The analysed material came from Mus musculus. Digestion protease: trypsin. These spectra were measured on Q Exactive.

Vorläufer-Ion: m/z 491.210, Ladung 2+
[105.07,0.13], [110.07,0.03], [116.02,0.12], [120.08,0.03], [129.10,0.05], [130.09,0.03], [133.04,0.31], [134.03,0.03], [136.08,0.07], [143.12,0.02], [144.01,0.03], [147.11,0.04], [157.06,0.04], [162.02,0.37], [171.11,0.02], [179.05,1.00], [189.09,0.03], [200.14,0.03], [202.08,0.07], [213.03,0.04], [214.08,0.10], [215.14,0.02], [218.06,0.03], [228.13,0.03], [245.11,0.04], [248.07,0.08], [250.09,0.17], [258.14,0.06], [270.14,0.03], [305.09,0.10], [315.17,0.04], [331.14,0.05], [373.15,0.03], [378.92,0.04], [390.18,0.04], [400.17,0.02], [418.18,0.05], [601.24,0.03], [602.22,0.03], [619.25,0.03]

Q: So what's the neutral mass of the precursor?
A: With 1.00728 as the proton mass, (m/z − 1.00728) × 2 = 980.405 Da.

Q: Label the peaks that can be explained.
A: y1 +C(+57.02) 179.05, y2 +A 250.09, b2 +SC(+57.02) 248.07, b3 +G 305.09, b4 +L 418.18, b6 +SN 619.25, b4-18 400.17, b6-18 601.24, b6-17 602.22, a4 390.18, internal GL-28 143.12, internal GL 171.11, internal NL-28 200.14, internal SN 202.08, internal C(+57.02)G 218.06, internal NL 228.13, internal GLS 258.14, internal LSN 315.17, internal C(+57.02)GL 331.14, immonium C(cam) 133.04

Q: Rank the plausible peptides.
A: SC(+57.02)GLSNLAC(+57.02), probability 0.99

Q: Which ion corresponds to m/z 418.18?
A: The signal at m/z 418.18 is annotated b4: the first 4 residues (SCGL), charge 1+.